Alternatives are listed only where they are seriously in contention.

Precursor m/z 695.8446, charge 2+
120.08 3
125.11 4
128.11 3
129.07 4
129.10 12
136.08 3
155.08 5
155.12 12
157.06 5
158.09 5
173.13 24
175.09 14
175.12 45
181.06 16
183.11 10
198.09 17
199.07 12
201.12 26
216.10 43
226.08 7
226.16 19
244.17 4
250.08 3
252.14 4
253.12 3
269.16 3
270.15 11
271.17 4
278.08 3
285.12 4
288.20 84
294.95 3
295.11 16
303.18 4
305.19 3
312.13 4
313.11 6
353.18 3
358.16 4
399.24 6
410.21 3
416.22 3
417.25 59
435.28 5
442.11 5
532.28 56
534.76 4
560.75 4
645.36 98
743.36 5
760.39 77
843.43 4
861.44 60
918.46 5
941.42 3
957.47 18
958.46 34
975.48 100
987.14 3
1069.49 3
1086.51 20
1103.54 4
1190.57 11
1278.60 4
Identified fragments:
175.12 → y1
288.20 → y2
417.25 → y3
532.28 → y4
645.36 → y5
760.39 → y6
861.44 → y7
975.48 → y8
1103.54 → y9
1190.57 → y10
201.12 → b2
416.22 → b4
158.09 → y1-NH3
271.17 → y2-NH3
399.24 → y3-H2O
743.36 → y6-NH3
843.43 → y7-H2O
957.47 → y8-H2O
958.46 → y8-NH3
1086.51 → y9-NH3
183.11 → b2-H2O
270.15 → b3-H2O
173.13 → a2
198.09 → internal SQ-H2O
216.10 → internal SQ
358.16 → internal LDE
Leading candidate: LSSQNTDLDELR
Confidence: 99%
Competing matches: none close
Mods: none
Matched intensity: 79%
Protein match: TBC1 domain family member 22B (TBC1D22B, Q9NU19)
Precursor neutral mass: 1389.675 Da
Stretches of unproven order: L1-S2

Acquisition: In terms of species, the sample is from Homo sapiens. Tandem mass spectra were obtained by HCD.